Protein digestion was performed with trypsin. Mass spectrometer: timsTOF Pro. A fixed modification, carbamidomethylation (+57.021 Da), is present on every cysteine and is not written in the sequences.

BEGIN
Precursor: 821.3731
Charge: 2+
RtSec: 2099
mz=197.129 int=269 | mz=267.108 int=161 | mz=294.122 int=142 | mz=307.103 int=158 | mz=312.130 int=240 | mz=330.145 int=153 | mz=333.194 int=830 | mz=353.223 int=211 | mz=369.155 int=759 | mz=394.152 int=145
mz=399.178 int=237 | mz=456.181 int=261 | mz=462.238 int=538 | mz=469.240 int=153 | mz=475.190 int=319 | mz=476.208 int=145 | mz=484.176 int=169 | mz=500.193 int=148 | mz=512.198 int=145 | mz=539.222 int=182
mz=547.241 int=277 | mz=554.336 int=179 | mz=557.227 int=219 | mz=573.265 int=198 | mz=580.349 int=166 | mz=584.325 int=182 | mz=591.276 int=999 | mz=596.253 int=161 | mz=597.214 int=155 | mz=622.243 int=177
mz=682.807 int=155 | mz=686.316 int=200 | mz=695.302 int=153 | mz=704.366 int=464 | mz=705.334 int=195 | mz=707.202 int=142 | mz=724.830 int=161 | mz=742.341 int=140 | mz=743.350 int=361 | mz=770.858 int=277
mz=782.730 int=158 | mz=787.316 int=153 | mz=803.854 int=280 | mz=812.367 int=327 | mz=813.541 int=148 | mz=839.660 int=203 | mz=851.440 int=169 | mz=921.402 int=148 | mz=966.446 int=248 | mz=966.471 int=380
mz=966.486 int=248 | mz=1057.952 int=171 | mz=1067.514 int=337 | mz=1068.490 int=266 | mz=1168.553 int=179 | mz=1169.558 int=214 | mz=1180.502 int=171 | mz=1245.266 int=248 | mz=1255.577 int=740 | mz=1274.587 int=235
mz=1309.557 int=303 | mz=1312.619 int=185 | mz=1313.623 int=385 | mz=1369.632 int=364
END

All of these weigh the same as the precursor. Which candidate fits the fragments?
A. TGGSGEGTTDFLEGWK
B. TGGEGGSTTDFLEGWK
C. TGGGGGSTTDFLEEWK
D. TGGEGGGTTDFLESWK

Option C.

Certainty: secure, 99%
Marked peaks:
- 333.194: y2
- 462.238: y3
- 591.276: y4
- 704.366: y5
- 851.440: y6
- 966.446: y7
- 1067.514: y8
- 1168.553: y9
- 1255.577: y10
- 1312.619: y11
- 1369.632: y12
- 742.341: y14^2
- 770.858: y15^2
- 330.145: b5
- 1180.502: b13
- 1309.557: b14
- 573.265: y4-H2O
- 312.130: b5-H2O
- 369.155: b6-H2O
- 456.181: b7-H2O
- 557.227: b8-H2O
- 812.367: precursor-H2O^2
- 1169.558: y9 iso1